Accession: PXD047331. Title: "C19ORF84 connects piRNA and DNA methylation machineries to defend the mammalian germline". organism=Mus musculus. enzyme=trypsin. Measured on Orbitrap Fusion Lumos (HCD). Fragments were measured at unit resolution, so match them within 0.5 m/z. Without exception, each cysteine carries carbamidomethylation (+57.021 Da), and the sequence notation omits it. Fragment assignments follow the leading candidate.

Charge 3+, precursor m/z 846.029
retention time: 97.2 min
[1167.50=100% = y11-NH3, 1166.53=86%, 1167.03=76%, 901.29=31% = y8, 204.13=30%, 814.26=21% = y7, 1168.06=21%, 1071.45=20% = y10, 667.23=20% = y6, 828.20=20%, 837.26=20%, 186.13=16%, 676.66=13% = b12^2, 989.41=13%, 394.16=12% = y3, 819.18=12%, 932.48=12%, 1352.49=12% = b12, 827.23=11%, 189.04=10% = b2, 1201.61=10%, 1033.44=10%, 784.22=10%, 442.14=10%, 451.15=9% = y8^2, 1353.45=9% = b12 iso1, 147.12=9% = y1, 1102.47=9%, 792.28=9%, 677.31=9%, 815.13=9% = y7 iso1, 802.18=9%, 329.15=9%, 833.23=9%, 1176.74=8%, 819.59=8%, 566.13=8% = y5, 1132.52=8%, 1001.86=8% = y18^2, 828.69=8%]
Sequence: TSESEPKN(+0.98)FTDDLGLSM(+15.99)TGDSCK (0.75) / something else (0.25)
Precursor neutral mass: 2535.065 Da